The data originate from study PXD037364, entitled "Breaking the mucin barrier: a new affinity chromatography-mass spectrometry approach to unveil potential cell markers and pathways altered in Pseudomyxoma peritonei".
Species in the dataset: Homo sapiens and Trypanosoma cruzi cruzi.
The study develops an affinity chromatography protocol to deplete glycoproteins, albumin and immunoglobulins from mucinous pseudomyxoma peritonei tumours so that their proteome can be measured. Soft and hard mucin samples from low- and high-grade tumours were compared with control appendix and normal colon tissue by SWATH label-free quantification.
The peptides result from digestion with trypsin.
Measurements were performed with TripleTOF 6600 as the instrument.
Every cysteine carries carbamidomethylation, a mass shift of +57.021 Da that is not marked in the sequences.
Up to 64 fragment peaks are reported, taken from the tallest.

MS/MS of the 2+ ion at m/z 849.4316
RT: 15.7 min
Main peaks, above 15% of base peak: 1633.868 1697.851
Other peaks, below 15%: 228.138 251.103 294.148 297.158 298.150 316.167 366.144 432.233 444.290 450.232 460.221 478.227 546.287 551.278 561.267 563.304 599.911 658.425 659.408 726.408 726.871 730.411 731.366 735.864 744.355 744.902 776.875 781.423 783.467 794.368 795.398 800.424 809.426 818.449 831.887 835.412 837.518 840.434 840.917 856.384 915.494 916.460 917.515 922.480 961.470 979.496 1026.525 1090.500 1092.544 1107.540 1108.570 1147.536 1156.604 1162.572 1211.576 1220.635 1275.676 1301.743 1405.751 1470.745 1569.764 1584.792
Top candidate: LNSYIQGKNEKEM(ox)K
Estimated confidence: firm, 99%
Other contenders: none found
Calculated monoisotopic mass: 1696.8454 Da
Precursor mass error: +1.9 ppm
Backbone bonds with an ion: 10 of 13
Taxon: Homo sapiens
Precursor neutral mass: 1696.849 Da
Order not shown by the fragments: S3-Y4, N9-E10, M13-K14
Labelled peaks: 228.138 (b(2)), 294.148 (y(2)), 297.158 (b(3)-H2O), 460.221 (b(4)-H2O), 478.227 (b(4)), 551.278 (y(4)), 726.871 (y(12)-H2O++), 735.864 (y(12)++), 794.368 (y(6)), 840.434 (p-H2O++), 840.917 (p-NH3++), 915.494 (y(8)-CH4SO), 922.480 (y(7)), 961.470 (y(8)-H2O), 979.496 (y(8)), 1090.500 (y(9)-NH3), 1107.540 (y(9)), 1220.635 (y(10)), 1275.676 (b(11)), 1470.745 (y(12)), 1584.792 (y(13)), 1697.851 (p)